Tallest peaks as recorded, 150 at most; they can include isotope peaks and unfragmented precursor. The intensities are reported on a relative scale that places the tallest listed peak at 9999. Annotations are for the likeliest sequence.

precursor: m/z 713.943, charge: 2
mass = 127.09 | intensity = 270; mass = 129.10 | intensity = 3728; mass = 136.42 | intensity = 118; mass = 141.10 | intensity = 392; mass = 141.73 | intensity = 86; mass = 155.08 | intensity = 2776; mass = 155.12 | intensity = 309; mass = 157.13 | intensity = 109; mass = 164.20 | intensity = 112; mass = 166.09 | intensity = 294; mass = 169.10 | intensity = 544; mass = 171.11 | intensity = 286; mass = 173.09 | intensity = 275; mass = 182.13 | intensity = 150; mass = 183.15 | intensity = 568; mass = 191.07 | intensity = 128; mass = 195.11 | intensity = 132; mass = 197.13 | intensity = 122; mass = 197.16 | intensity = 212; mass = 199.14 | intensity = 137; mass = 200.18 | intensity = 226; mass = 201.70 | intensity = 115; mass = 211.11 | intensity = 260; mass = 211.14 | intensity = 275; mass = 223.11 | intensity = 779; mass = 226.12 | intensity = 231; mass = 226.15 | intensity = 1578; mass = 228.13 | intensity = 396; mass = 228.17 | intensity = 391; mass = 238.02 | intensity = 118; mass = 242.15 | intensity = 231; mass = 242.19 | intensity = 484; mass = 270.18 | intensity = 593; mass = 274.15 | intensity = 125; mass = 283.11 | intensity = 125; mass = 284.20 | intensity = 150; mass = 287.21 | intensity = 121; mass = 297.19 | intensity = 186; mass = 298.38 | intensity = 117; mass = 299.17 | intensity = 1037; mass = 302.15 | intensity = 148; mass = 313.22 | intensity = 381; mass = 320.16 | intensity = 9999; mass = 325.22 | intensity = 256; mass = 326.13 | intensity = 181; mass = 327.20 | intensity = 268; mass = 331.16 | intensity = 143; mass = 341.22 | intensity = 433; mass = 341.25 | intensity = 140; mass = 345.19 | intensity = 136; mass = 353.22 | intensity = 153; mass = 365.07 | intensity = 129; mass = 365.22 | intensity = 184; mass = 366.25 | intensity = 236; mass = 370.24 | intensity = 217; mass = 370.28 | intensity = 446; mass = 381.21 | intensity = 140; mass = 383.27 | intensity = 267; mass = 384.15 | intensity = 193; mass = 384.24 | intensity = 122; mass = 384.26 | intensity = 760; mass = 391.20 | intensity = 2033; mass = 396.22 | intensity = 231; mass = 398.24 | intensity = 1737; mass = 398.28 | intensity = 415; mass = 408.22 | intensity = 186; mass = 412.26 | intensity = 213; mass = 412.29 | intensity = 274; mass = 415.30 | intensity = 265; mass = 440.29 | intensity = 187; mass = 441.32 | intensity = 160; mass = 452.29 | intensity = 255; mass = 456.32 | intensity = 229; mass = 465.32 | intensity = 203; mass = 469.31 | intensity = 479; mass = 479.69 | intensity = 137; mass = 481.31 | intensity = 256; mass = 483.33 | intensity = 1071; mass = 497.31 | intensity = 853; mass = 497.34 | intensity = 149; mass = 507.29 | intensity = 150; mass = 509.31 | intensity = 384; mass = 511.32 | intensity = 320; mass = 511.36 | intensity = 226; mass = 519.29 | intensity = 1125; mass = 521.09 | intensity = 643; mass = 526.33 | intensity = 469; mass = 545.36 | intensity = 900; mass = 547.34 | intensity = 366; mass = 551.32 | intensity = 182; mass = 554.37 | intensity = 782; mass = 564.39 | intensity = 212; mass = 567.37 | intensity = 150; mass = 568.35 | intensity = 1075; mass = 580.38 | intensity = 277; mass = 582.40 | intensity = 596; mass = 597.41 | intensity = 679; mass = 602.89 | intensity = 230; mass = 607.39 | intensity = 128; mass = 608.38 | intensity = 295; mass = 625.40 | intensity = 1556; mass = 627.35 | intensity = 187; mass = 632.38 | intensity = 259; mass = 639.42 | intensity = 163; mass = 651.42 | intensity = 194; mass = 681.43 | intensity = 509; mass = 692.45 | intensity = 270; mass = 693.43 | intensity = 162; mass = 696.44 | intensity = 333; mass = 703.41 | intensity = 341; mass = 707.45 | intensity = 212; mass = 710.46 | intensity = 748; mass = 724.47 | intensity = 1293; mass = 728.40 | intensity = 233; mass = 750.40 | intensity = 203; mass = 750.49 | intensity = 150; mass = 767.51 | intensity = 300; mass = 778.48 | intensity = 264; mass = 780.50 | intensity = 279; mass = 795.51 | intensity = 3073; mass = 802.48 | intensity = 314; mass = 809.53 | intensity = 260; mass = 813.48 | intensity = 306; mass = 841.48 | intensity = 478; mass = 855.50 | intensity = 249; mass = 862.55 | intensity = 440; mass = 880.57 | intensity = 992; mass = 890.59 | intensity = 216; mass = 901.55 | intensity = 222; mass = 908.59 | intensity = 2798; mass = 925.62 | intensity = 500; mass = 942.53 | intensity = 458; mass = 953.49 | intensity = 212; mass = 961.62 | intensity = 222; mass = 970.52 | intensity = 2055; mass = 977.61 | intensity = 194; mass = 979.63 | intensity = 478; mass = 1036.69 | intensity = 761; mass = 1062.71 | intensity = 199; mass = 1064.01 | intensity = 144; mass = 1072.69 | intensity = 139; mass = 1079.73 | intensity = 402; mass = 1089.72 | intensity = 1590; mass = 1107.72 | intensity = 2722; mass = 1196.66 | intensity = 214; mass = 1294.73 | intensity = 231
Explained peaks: 166.09 = y1 +F | 223.11 = y2 +G | 320.16 = y3 +P | 391.20 = y4 +A | 519.29 = y5 +K | 632.38 = y6 +I | 703.41 = y7 +A | 802.48 = y8 +V | 901.55 = y9 +V | 228.17 = b2 +KV | 398.28 = b4 +GL | 526.33 = b5 +Q | 625.40 = b6 +V | 724.47 = b7 +V | 795.51 = b8 +A | 908.59 = b9 +I | 1036.69 = b10 +K | 1107.72 = b11 +A | 554.37 = b11²⁺ | 602.89 = b12²⁺ +P | 302.15 = y3-H2O | 211.14 = b2-NH3 | 509.31 = b5-NH3 | 607.39 = b6-H2O | 608.38 = b6-NH3 | 707.45 = b7-NH3 | 778.48 = b8-NH3 | 890.59 = b9-H2O | 1089.72 = b11-H2O | 545.36 = b11-H2O²⁺ | 200.18 = a2 | 370.28 = a4 | 597.41 = a6 | 767.51 = a8 | 1079.73 = a11 | 127.09 = internal PG-CO | 141.10 = internal AP-CO | 155.08 = internal PG | 169.10 = internal AP | 171.11 = internal GL | 199.14 = internal VV | 226.12 = internal APG | 228.13 = internal QV | 242.15 = internal LQ | 242.19 = internal IK | 270.18 = internal VGL | 284.20 = internal VAI | 297.19 = internal KAP | 299.17 = internal GLQ | 313.22 = internal AIK | 327.20 = internal QVV | 341.22 = internal LQV | 383.27 = internal VVAI | 384.26 = internal AIKA | 398.24 = internal VGLQ | 412.29 = internal VAIK | 440.29 = internal LQVV
Best match: KVGLQVVAIKAPGF
Probability: 99%
Close rivals: none
Formula: C68H115N17O16
Calculated monoisotopic mass: 1425.8708 Da
Measured neutral mass: 1425.871 Da

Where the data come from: organism=Caenorhabditis elegans. Sample details: strain: syp-4::ha(ie29); gfp::cosa-1(meIs8); genotype: HA-tagged SYP-4, GFP-tagged COSA-1; material: meiotic nuclei from germline; time: young adult (48 hours after L1); medium: peptone-enriched nematode growth medium with E. coli OP50; treatment: bait: anti-HA antibody (SYP-4::HA); extract: anti-HA immunoprecipitation, in-gel digestion. Protease for the digest: chymotrypsin.